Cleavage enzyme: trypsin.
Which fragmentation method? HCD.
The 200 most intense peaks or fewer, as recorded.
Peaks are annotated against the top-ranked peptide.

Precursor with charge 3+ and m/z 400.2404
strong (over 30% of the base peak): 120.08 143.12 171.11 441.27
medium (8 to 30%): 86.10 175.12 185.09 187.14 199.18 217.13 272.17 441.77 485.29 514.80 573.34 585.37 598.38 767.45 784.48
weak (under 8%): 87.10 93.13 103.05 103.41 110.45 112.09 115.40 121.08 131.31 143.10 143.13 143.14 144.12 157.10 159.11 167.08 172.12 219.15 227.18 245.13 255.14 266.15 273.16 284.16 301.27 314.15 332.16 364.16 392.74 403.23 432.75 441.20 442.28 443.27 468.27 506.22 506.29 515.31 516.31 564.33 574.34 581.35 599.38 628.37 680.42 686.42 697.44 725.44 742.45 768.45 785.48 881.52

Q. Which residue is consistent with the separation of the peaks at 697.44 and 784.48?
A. The step is 87.04; serine (S) has residue mass 87.03 and matches it.

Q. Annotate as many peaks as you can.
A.
y1	175.12
y2	272.17
y4	485.29
y5	598.38
y6	697.44
y7	784.48
y7++	392.74
y8	881.52
y8++	441.27
y9++	514.80
y10++	564.33
b2	171.11
y2-NH3	255.14
y4-NH3	468.27
y5-NH3	581.35
y6-NH3	680.42
y7-NH3	767.45
y8-NH3++	432.75
y9-NH3++	506.29
a2	143.12
int PS-CO	157.10
int PS-H2O	167.08
int PS	185.09
int FP-CO	217.13
int FP	245.13
int PSV-H2O	266.15
int PSV	284.16
int FPS-H2O	314.15
int FPS	332.16
L/I immonium	86.10
R-NH3 immonium	112.09
F immonium	120.08
L/I immonium 13C	87.10
F immonium 13C	121.08
a2 13C	144.12
b2 13C	172.12
y8++ 13C	441.77
y8++ 13C2	442.28
y9++ 13C	515.31
y5 13C	599.38
y7 13C	785.48

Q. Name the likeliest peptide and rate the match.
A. AVFPSVIGRPR, 99%